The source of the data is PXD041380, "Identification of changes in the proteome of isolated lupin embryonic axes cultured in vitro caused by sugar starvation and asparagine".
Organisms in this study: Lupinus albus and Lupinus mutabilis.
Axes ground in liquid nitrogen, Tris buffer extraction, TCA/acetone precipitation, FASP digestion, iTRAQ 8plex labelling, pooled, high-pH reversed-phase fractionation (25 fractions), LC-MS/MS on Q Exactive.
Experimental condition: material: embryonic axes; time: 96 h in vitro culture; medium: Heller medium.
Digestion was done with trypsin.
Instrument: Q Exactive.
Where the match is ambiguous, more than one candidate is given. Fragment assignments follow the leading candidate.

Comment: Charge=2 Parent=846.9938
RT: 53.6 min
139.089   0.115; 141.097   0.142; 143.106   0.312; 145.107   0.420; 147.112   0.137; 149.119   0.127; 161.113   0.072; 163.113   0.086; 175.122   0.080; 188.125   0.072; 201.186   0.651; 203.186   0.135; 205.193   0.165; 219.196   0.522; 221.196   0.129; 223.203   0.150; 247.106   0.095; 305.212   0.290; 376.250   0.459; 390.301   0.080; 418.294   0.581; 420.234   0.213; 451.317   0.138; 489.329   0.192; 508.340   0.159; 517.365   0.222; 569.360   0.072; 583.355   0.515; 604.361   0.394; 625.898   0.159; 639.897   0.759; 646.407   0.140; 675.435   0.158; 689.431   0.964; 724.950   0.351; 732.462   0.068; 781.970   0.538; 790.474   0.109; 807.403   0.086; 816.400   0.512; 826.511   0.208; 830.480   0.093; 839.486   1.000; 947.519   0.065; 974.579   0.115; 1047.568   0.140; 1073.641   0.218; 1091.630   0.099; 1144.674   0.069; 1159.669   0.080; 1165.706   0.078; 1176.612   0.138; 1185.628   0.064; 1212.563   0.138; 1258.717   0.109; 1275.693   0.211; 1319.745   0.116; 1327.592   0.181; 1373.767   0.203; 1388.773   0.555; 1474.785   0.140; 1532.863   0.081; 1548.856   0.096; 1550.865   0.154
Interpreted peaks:
- 451.32: y1
- 508.34: y2
- 1047.57: y9
- 1176.61: y10
- 1275.69: y11
- 418.29: b1
- 517.37: b2
- 646.41: b3
- 1185.63: b10
- 390.30: a1
- 305.21: tag ion
Candidate sequences:
#1 (+304.21)-LVEGAN(-17.03)GGSIGK(+304.21) | 0.35
Measured neutral mass: 1691.973 Da